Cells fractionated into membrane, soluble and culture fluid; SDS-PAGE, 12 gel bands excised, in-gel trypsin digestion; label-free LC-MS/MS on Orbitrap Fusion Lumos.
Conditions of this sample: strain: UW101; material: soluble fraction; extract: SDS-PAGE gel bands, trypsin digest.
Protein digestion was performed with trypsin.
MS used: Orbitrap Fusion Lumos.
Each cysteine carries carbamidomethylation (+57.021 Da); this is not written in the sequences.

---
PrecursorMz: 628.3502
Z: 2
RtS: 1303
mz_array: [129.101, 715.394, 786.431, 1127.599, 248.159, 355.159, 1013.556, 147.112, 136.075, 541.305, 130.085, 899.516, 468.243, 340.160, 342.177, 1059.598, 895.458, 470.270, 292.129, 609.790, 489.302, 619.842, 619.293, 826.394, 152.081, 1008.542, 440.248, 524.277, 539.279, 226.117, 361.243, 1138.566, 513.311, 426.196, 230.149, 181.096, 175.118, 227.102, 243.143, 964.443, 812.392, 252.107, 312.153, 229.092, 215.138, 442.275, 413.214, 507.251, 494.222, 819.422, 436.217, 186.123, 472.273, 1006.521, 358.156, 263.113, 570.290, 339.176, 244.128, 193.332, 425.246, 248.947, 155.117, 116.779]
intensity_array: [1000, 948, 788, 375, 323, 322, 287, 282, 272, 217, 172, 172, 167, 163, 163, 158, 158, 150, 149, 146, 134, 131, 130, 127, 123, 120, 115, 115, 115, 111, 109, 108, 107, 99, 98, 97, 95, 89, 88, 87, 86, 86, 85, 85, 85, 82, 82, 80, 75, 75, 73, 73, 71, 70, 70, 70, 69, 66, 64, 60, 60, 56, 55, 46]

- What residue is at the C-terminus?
  The residue is lysine (K).

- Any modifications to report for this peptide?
  Nope.

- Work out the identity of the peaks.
  147.11 is y1, 248.16 is y2, 361.24 is y3, 489.30 is y4, 715.39 is y6, 786.43 is y7, 899.52 is y8, 1013.56 is y9, 1127.60 is y10, 243.14 is b2, 470.27 is b4, 541.31 is b5, 895.46 is b8, 1008.54 is b9, 129.10 is y1-H2O, 130.09 is y1-NH3, 230.15 is y2-H2O, 472.27 is y4-NH3, 226.12 is b2-NH3, 339.18 is b3-H2O, 340.16 is b3-NH3, 524.28 is b5-NH3, 442.28 is a4, 513.31 is a5, 619.84 is parent-NH3^2+, 215.14 is int IT, 227.10 is int PE, 229.09 is int NN, 342.18 is int NNI, 355.16 is int PEQ, 413.21 is int NNIA, 426.20 is int APEQ, 468.24 is int PEQI

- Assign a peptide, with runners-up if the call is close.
  KNNIAPEQITK
How sure: 99%

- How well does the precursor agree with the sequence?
  From the calculated m/z, 628.3539, an error of -5.9 ppm follows.

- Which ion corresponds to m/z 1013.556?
  m/z: 1013.556 | Ion: y9 | Description: the last 9 residues (NIAPEQITK), charge 1+

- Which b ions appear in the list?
  b2, b4, b5, b8 and b9.

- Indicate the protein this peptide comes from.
  Beta-lactamase domain protein (Fjoh_2004, A5FID6), residues 69 to 79.